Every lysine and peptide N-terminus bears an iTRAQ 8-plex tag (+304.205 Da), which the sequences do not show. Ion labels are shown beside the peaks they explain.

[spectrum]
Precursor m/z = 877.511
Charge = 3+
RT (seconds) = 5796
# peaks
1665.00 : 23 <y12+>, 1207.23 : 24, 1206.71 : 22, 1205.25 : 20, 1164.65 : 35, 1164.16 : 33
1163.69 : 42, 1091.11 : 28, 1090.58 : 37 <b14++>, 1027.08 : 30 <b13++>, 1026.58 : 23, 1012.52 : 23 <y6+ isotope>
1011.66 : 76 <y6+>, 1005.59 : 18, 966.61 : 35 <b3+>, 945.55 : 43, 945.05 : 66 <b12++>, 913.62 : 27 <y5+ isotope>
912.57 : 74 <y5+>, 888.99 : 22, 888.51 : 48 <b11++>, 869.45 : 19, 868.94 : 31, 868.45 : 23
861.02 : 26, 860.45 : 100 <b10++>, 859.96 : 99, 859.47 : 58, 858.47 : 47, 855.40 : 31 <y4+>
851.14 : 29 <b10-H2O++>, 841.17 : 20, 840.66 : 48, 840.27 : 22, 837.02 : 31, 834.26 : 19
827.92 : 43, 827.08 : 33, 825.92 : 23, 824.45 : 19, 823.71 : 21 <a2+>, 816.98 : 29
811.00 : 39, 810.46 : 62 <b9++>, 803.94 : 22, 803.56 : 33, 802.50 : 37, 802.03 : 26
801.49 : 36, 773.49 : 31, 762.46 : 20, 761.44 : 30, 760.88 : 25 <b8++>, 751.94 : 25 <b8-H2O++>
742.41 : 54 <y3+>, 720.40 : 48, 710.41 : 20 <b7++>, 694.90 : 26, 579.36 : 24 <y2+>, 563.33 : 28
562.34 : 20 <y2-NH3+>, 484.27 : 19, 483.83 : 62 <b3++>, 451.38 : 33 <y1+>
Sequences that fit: {"NKDPLNETVVGLYQK": "almost certain"}
PTMs: only the fixed ones; Monoisotopic mass: 2629.5207 Da; Bond coverage: 9 of 14; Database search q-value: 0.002

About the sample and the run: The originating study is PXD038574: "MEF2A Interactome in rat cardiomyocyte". In terms of species, the sample is from Rattus norvegicus. Experimental condition: strain: Sprague Dawley; material: primary neonatal cardiomyocytes; treatment: anti-Flag immunoprecipitation; medium: DMEM/F12 with 10% fetal bovine serum; mixed conditions: 3 Flag-MEF2A transfected and 3 non-transfected control IPs. Protease: trypsin. Tandem mass spectra were obtained on Orbitrap Fusion by means of CID fragmentation. Expect fragment mass errors of up to 0.5 m/z.